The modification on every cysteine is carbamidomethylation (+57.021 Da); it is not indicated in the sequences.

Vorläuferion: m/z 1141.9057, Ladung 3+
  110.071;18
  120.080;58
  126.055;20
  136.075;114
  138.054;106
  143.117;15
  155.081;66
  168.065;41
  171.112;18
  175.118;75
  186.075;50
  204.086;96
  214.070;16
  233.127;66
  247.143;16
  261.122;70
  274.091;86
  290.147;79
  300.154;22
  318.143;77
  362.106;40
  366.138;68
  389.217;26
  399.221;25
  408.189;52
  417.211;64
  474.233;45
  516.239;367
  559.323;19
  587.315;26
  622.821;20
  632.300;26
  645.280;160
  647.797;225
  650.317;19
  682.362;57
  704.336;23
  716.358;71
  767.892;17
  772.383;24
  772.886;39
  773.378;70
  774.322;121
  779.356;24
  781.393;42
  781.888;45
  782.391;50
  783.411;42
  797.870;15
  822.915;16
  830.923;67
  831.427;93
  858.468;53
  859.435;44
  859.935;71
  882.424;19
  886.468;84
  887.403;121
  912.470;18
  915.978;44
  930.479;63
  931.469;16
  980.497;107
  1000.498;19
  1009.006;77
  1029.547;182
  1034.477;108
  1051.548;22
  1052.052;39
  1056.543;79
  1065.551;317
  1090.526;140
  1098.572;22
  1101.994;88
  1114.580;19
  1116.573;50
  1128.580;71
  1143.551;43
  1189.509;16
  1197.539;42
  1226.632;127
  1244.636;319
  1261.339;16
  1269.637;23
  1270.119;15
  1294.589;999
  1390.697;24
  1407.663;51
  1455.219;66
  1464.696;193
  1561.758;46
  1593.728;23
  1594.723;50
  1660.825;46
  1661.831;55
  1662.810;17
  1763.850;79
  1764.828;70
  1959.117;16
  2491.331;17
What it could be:
#1 VFLGHQTFVSQPGYVGLEGLPYFLEEPEDR (99%)
Theoretical neutral mass: 3422.6823 Da
Precursor mass error: +3.8 ppm
Intensity explained: 77%
Bonds covered: 23 of 29
Protein: Tyrosine-protein kinase receptor UFO (AXL, P30530)
Location: 119-148
Protein's organism: Homo sapiens
Annotation: 175.118 y1; 290.147 y2; 516.239 y4; 645.280 y5; 774.322 y6; 887.403 y7; 1034.477 y8; 1197.539 y9; 1294.589 y10; 647.797 y10++; 1407.663 y11; 704.336 y11++; 1464.696 y12; 1593.728 y13; 1763.850 y15; 882.424 y15++; 1090.526 y19++; 1662.810 y29++; 247.143 b2; 682.362 b6; 783.411 b7; 930.479 b8; 1029.547 b9; 1116.573 b10; 1244.636 b11; 622.821 b11++; 781.393 b14++; 830.923 b15++; 859.435 b16++; 915.978 b17++; 980.497 b18++; 1009.006 b19++; 1065.551 b20++; 912.470 b8-H2O; 1098.572 b10-H2O; 1226.632 b11-H2O; 772.383 b14-H2O++; 1000.498 b19-NH3++; 1056.543 b20-H2O++; 143.117 int. LG-CO; 155.081 int. PG; 171.112 int. LG; 233.127 int. PY-CO; 261.122 int. PY; 300.154 int. GLE; 318.143 int. PGY; 399.221 int. VGLE; 408.189 int. PYF; 417.211 int. PGYV; 474.233 int. PGYVG; 587.315 int. PGYVGL; 650.317 int. PYFLE; 779.356 int. PYFLEE; 110.071 H immonium; 120.080 F immonium; 136.075 Y immonium; 772.886 b14-H2O++ isotope; 781.888 b14++ isotope; 782.391 b14++ 2nd isotope; 831.427 b15++ isotope; 859.935 b16++ isotope

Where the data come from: This sample is of Homo sapiens origin. The study characterizes chondroitin sulfate linkage and heavy-chain cross-linkage region glycopeptides of the inter-alpha-trypsin inhibitor complex (bikunin) from human plasma, urine and cerebrospinal fluid. Tryptic glycopeptides were enriched by strong anion exchange with stepwise NaCl elution, partially depolymerized with chondroitinase ABC, and analyzed by LC-MS/MS under varying HCD conditions, including sodium adduct analysis and beta elimination. Sample conditions: material: urine. Fragmentation method: HCD.